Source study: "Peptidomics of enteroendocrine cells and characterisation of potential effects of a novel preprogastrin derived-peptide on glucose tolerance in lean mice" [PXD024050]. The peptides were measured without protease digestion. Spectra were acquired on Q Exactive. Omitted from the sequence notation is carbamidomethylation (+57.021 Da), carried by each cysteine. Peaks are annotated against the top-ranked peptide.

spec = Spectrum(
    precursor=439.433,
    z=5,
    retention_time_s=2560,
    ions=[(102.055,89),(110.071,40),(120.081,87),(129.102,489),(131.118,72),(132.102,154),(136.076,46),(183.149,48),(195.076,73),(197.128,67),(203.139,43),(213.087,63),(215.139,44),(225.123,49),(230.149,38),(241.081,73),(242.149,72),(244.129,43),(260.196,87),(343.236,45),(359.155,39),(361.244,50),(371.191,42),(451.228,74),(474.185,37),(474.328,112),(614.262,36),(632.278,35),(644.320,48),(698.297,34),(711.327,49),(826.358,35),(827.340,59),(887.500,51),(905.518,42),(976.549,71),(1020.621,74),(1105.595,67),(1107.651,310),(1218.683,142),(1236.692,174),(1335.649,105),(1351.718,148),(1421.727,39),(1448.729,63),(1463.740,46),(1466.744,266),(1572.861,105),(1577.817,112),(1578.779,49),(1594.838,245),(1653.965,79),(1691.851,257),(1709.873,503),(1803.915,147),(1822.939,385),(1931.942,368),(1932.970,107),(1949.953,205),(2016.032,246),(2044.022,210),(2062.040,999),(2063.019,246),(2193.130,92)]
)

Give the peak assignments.
132.102 is y1; 203.139 is y2; 1020.621 is y8; 1107.651 is y9; 1236.692 is y10; 1351.718 is y11; 1466.744 is y12; 1594.838 is y13; 1709.873 is y14; 1822.939 is y15; 242.149 is b2; 371.191 is b3; 2062.040 is b17; 1218.683 is y10-18; 1448.729 is y12-18; 1577.817 is y13-17; 1691.851 is y14-18; 2063.019 is y17-17; 225.123 is b2-17; 2044.022 is b17-18; 2193.130 is p; 244.129 is internal DK; 359.155 is internal DKD; 474.185 is internal DKDD; 102.055 is E immonium; 136.076 is Y immonium

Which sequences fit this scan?
* IQELDKDDESLRKYKEAL (confidence 99%)

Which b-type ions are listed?
b2, b3 and b17.

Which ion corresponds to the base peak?
m/z 2062.040 = b17; the first 17 residues (IQELDKDDESLRKYKEA), charge 1+.

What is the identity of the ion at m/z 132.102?
The peak at m/z 132.102 is y1: the last residue (L), charge 1+.

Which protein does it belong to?
Rho GDP-dissociation inhibitor 1 (Arhgdia, Q99PT1), residues 38 to 55.